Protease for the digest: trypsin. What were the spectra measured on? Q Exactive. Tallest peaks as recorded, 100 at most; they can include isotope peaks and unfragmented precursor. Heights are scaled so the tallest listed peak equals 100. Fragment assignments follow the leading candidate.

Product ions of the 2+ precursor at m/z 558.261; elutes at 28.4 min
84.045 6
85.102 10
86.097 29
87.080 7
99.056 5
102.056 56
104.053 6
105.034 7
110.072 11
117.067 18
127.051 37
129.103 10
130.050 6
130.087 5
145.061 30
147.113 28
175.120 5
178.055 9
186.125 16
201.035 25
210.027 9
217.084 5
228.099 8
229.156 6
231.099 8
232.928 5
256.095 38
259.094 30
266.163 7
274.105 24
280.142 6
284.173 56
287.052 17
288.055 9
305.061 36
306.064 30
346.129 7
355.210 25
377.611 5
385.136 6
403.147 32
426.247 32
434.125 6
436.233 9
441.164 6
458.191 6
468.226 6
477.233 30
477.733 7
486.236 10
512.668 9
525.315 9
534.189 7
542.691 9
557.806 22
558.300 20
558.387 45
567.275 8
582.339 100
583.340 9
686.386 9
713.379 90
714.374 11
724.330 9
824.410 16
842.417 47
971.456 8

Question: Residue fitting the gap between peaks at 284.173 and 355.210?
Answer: Peak-to-peak difference 71.037; matches alanine (A), residue mass 71.037.

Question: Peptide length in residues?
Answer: Its length is 11 residues.

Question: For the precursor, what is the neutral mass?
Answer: Neutral mass = 2 × (m/z − 1.00728) = 1114.507 Da.

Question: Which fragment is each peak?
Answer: 147.113 = y1 +K, 284.173 = y2 +H, 355.210 = y3 +A, 426.247 = y4 +A, 525.315 = y5 +V, 582.339 = y6 +G, 713.379 = y7 +M, 842.417 = y8 +E, 971.456 = y9 +E, 486.236 = y9²⁺, 145.061 = b2 +GS, 274.105 = b3 +E, 403.147 = b4 +E, 534.189 = b5 +M, 129.103 = y1-H2O, 130.087 = y1-NH3, 266.163 = y2-H2O, 824.410 = y8-H2O, 477.233 = y9-H2O²⁺, 127.051 = b2-H2O, 256.095 = b3-H2O, 385.136 = b4-H2O, 117.067 = a2, 217.084 = int(SE), 231.099 = int(EE-CO), 259.094 = int(EE), 280.142 = int(AAH), 346.129 = int(SEE), 84.045 = Imm-E-H2O, 102.056 = Imm-E, 104.053 = Imm-M, 110.072 = Imm-H, 477.733 = y9-H2O²⁺ M+1, 583.340 = y6 M+1

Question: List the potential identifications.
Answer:
  GSEEMGVAAHK, probability 0.99

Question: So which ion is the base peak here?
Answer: Peak at m/z 582.339, assigned y6: the last 6 residues (GVAAHK), charge 1+.